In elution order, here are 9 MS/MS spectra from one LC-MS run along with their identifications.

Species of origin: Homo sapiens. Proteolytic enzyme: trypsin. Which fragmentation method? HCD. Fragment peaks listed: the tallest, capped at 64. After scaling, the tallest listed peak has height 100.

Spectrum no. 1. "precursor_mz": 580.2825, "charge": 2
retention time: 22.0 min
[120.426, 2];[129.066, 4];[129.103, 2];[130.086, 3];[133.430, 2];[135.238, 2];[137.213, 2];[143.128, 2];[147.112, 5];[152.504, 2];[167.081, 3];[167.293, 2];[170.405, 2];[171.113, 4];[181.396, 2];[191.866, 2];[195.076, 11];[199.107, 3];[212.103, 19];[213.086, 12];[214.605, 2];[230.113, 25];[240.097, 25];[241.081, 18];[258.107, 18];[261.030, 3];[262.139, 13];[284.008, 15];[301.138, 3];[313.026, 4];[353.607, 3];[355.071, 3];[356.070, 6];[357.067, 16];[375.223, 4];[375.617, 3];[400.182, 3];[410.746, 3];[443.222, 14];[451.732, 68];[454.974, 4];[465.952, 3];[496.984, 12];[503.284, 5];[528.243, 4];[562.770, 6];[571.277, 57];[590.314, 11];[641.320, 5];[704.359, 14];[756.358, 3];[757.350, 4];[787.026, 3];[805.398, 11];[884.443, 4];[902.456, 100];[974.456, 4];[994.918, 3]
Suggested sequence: QEPTNSQIDK (confident, 99%)
Peaks accounted for: y1-H2O (129.103), y1-NH3 (130.086), y1 (147.112), internal PT-CO (171.113), internal PT (199.107), a2 (230.113), b2-H2O (240.097), b2-NH3 (241.081), b2 (258.107), y2 (262.139), y3 (375.223), internal PTNS (400.182), y8-NH3²⁺ (443.222), y8²⁺ (451.732), y4 (503.284), internal PTNSQ (528.243), parent-H2O²⁺ (571.277), y5 (590.314), internal PTNSQI (641.320), y6 (704.359), y7 (805.398), y8-H2O (884.443), y8 (902.456)

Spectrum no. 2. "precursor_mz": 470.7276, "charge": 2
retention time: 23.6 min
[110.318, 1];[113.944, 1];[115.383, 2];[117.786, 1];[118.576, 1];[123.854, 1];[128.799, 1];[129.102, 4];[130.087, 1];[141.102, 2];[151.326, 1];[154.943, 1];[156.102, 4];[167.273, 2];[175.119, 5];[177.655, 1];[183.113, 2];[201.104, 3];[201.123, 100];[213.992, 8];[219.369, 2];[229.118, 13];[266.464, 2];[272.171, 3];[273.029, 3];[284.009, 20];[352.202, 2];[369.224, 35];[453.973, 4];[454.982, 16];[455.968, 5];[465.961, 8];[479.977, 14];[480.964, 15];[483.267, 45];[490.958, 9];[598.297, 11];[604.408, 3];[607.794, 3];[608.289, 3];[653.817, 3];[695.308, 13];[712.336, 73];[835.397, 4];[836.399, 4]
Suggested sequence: DINDNPPR (confident, 99%)
Peaks accounted for: y1 (175.119), a2 (201.123), b2 (229.118), y2 (272.171), y3 (369.224), y4 (483.267), y5 (598.297), y6-NH3 (695.308), y6 (712.336)

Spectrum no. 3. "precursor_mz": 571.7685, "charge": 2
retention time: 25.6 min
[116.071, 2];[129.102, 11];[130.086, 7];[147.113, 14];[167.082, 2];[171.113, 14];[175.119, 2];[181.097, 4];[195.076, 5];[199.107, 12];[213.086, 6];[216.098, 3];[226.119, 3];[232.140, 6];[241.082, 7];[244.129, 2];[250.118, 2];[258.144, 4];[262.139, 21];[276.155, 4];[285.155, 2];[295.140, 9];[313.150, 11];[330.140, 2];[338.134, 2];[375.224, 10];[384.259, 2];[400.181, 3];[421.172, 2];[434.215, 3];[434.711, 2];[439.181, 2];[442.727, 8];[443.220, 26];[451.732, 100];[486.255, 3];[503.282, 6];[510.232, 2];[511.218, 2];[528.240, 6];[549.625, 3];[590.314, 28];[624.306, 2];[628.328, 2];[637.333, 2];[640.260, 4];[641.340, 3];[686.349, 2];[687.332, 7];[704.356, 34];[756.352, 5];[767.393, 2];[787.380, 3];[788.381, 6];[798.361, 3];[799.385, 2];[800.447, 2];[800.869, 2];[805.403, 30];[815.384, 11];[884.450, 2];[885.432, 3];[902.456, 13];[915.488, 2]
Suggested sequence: [Gln->pyro-Glu]-QEPTNSQIDK (confident, 99%)
Peaks accounted for: y1-H2O (129.102), y1-NH3 (130.086), y1 (147.113), internal PT-CO (171.113), internal PT-H2O (181.097), internal PT (199.107), a2 (213.086), internal TN (216.098), b2 (241.082), y2-H2O (244.129), y2 (262.139), internal PTN-H2O (295.140), internal PTN (313.150), internal NSQ (330.140), b3 (338.134), y3 (375.224), internal PTNS (400.181), b4-H2O (421.172), b4 (439.181), y8-H2O²⁺ (442.727), y8-NH3²⁺ (443.220), y8²⁺ (451.732), y4-NH3 (486.255), y4 (503.282), internal PTNSQ (528.240), y5 (590.314), b6 (640.260), y6-H2O (686.349), y6-NH3 (687.332), y6 (704.356), y7-NH3 (788.381), y7 (805.403), y8-H2O (884.450), y8-NH3 (885.432), y8 (902.456)

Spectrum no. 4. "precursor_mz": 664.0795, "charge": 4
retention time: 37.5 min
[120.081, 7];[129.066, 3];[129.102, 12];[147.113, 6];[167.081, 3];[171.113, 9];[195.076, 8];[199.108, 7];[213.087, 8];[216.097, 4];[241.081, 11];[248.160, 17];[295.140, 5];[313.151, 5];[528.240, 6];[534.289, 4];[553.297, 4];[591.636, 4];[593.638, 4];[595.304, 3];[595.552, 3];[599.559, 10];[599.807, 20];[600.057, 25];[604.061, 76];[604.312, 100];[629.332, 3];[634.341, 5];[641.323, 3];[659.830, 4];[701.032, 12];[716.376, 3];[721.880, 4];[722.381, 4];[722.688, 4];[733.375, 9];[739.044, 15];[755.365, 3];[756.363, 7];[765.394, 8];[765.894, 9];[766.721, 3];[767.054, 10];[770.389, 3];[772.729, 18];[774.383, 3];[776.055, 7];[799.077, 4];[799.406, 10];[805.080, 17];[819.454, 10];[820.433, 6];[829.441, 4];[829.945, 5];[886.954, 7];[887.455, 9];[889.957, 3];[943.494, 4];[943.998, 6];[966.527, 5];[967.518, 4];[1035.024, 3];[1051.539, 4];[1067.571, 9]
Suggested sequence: [Gln->pyro-Glu]-QEPTNSQIDKSDFITFGKKEETK (confident, 99%)
Peaks accounted for: imm F (120.081), y1-H2O (129.102), y1 (147.113), a2 (213.087), b2 (241.081), y2 (248.160), internal PTN-H2O (295.140), internal PTN (313.151), internal PTNSQ (528.240), y9²⁺ (534.289), y14³⁺ (553.297), y15³⁺ (591.636), y21⁴⁺ (604.061), y21⁴⁺ 13C (604.312), y16³⁺ (629.332), y5 (634.341), internal PTNSQI (641.323), parent-NH3⁴⁺ (659.830), y18³⁺ (701.032), y12²⁺ (721.880), y12²⁺ 13C (722.381), y19³⁺ (739.044), y13²⁺ (765.394), y13²⁺ 13C (765.894), y20³⁺ (772.729), y21³⁺ (805.080), y7 (819.454), y14-H2O²⁺ (820.433), y14²⁺ (829.441), y14²⁺ 13C (829.945), y15²⁺ (886.954), y15²⁺ 13C (887.455), y16²⁺ (943.494), y16²⁺ 13C (943.998), y8 (966.527), y9 (1067.571)

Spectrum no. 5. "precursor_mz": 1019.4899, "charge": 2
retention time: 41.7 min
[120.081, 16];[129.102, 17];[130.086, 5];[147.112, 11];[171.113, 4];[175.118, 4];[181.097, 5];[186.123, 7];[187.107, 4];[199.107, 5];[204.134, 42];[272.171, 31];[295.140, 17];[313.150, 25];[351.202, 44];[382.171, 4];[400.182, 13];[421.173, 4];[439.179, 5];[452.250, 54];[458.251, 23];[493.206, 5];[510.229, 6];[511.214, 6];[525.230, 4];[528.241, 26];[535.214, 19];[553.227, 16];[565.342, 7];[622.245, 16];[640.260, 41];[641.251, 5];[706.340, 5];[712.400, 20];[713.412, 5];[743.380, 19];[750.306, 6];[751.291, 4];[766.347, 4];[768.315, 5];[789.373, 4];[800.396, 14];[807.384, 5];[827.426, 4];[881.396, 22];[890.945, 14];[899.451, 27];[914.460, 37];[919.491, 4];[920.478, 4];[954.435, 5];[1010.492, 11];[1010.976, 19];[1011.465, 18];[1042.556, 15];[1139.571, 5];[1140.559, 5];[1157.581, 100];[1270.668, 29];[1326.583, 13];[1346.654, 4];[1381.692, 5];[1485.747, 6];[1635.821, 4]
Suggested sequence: [Gln->pyro-Glu]-QEPTNSQIDKSDFITFGK (confident, 99%)
Peaks accounted for: imm F (120.081), y1-H2O (129.102), y1-NH3 (130.086), y1 (147.112), internal PT-CO (171.113), internal PT-H2O (181.097), y2-H2O (186.123), y2-NH3 (187.107), internal PT (199.107), y2 (204.134), internal PTN-H2O (295.140), internal PTN (313.150), y3 (351.202), internal PTNS (400.182), b4-H2O (421.173), b4 (439.179), y4 (452.250), a5 (525.230), internal PTNSQ (528.241), b5-H2O (535.214), b5 (553.227), y5 (565.342), b6-H2O (622.245), b6 (640.260), y6 (712.400), y13²⁺ (743.380), b7-H2O (750.306), b7-NH3 (751.291), b7 (768.315), y14²⁺ (800.396), y7 (827.426), b8 (881.396), y16-NH3²⁺ (890.945), y16²⁺ (899.451), y8 (914.460), parent-H2O²⁺ (1010.492), parent-NH3²⁺ (1010.976), y9 (1042.556), y10-H2O (1139.571), y10-NH3 (1140.559), y10 (1157.581), y11 (1270.668), b12 (1326.583), y12-NH3 (1381.692), y13 (1485.747)

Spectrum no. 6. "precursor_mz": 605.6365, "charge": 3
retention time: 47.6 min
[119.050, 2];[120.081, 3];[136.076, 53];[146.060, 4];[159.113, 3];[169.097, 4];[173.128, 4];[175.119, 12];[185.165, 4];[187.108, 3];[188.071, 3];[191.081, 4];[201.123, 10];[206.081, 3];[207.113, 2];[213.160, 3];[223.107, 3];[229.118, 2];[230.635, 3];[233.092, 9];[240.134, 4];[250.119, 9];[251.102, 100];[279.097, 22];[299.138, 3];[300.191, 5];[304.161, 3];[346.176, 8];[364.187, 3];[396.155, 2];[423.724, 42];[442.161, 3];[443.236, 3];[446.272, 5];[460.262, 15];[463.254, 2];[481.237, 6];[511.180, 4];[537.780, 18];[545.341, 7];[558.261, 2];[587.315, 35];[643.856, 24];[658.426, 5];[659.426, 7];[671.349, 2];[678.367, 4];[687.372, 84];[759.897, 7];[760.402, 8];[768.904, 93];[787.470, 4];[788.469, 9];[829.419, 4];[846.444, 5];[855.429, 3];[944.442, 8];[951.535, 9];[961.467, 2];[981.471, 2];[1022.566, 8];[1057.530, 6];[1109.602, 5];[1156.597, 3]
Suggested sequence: N[Deamidated]YYSLVLDSALDRER (confident, 99%)
Peaks accounted for: imm Y (136.076), internal SL-CO (173.128), y1 (175.119), internal LV-CO (185.165), internal SL (201.123), internal LV (213.160), internal LD (229.118), y3²⁺ (230.635), a2 (251.102), b2 (279.097), internal SLV (300.191), y2 (304.161), internal YSL-H2O (346.176), internal YSL (364.187), y7²⁺ (423.724), b3 (442.161), y3-NH3 (443.236), y3 (460.262), internal YSLV (463.254), y8²⁺ (481.237), b4-H2O (511.180), y9²⁺ (537.780), y4-NH3 (558.261), y10²⁺ (587.315), y11²⁺ (643.856), y5-NH3 (671.349), y12-H2O²⁺ (678.367), y12²⁺ (687.372), y13-H2O²⁺ (759.897), y13-H2O²⁺ 13C (760.402), y13²⁺ (768.904), y7-NH3 (829.419), y7 (846.444), y8-NH3 (944.442), y8 (961.467), y9-NH3 (1057.530), y10-NH3 (1156.597)
Probably co-isolated: VSAYELVVTAR, charge 2, m/z 604.34; its peaks: b2 (187.108), y4 (446.272), y5 (545.341), y6 (658.426), y7 (787.470)

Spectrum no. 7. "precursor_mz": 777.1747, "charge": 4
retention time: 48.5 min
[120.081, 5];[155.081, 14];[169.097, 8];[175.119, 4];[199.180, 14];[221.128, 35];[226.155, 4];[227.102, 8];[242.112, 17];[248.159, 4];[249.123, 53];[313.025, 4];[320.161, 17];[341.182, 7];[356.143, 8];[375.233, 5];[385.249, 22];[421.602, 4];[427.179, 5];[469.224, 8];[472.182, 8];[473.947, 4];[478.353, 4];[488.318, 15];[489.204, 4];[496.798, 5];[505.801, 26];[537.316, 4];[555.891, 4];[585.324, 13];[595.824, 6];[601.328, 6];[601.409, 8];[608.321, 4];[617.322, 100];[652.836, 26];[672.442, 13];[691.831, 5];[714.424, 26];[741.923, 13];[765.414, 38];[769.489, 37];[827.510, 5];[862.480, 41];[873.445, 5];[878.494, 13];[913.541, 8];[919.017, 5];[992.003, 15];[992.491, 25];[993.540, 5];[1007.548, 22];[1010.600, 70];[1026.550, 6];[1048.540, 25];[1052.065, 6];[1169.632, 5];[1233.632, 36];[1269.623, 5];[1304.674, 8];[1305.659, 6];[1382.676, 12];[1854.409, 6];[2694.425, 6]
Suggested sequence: YGPGNPKQSGPGELPDKFIIPGSPAIISIR (probable, 90%)
Peaks accounted for: imm F (120.081), y1 (175.119), internal SGP (242.112), internal PDK (341.182), y3 (375.233), y7²⁺ (385.249), b5-NH3 (472.182), y4 (488.318), b5 (489.204), y10-H2O²⁺ (496.798), y10²⁺ (505.801), internal PDKFI (601.328), y5 (601.409), y6 (672.442), b14²⁺ (691.831), y7 (769.489), b26³⁺ (873.445), y9 (913.541), b19²⁺ (992.003), y10 (1010.600), b20²⁺ (1048.540), b14 (1382.676)

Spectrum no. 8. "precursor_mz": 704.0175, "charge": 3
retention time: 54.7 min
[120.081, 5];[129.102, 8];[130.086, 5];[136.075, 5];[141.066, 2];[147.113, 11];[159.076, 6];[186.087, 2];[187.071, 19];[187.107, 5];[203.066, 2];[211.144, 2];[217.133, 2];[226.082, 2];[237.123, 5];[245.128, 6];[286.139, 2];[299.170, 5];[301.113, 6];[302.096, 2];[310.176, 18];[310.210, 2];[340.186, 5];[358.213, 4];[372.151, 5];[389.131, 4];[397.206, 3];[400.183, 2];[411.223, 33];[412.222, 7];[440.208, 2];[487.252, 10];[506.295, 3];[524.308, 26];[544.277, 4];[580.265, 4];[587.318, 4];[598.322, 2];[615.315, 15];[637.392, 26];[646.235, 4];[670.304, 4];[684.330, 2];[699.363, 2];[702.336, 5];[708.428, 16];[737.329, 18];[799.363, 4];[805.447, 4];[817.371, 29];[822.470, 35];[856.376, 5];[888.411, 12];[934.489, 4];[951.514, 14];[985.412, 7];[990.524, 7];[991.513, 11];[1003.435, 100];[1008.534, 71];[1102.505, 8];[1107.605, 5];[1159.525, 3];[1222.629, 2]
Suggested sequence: FPLEGASDADVGENALLTYK (probable, 95%)
Peaks accounted for: imm F (120.081), y1-H2O (129.102), y1-NH3 (130.086), imm Y (136.075), internal AS-H2O (141.066), y1 (147.113), internal AS (159.076), internal NA (186.087), internal EG (187.071), internal SD (203.066), internal PL (211.144), a2 (217.133), b2 (245.128), internal ADV (286.139), internal NAL (299.170), internal GEN (301.113), internal DAD (302.096), y2 (310.176), internal PLE (340.186), b3 (358.213), internal GENA (372.151), internal SDAD (389.131), internal PLEG (397.206), internal VGEN (400.183), y3 (411.223), b4 (487.252), y4-H2O (506.295), y4 (524.308), b5 (544.277), a6 (587.318), b6 (615.315), y5 (637.392), b7-H2O (684.330), y6 (708.428), b8-H2O (799.363), y7-NH3 (805.447), b8 (817.371), y7 (822.470), b9 (888.411), y8-NH3 (934.489), y8 (951.514), y9-H2O (990.524), y9-NH3 (991.513), b10 (1003.435), y9 (1008.534), b11 (1102.505), y10 (1107.605), b12 (1159.525), y11 (1222.629)

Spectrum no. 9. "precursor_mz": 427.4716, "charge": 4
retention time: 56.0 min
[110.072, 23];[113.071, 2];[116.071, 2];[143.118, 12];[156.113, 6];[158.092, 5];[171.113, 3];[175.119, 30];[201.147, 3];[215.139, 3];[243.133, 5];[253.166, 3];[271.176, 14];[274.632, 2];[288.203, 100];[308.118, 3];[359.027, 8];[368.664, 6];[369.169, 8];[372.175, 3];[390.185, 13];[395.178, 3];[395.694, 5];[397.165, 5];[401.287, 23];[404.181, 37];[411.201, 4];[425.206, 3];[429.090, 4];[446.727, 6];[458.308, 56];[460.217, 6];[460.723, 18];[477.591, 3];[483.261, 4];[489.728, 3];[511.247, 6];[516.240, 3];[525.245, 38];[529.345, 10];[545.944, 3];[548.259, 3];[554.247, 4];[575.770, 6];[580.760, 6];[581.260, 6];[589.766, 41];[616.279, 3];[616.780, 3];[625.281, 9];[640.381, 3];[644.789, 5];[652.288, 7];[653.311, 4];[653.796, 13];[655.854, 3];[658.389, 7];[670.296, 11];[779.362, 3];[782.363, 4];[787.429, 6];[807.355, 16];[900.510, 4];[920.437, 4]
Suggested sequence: AGMHSSVHLEEAGILR (confident, 99%)
Peaks accounted for: imm H (110.072), internal GI-CO (143.118), y1-NH3 (158.092), internal GI (171.113), y1 (175.119), y3²⁺ (201.147), internal LE-CO (215.139), internal LE (243.133), y2-NH3 (271.176), y2 (288.203), a4 (369.169), internal LEE (372.175), b8-H2O²⁺ (395.178), b4 (397.165), y3 (401.287), b8²⁺ (404.181), internal HSSV (411.201), y4 (458.308), b9²⁺ (460.723), y13³⁺ (483.261), b10-H2O²⁺ (516.240), b10²⁺ (525.245), y5 (529.345), y15³⁺ (545.944), b11-H2O²⁺ (580.760), b11-H2O²⁺ 13C (581.260), b11²⁺ (589.766), b12-H2O²⁺ (616.279), b12-H2O²⁺ 13C (616.780), b12²⁺ (625.281), y6-H2O (640.381), b13-H2O²⁺ (644.789), b7-H2O (652.288), b13²⁺ (653.796), y12²⁺ (655.854), y6 (658.389), b7 (670.296), a8 (779.362), y7 (787.429), b8 (807.355), y8 (900.510), b9 (920.437)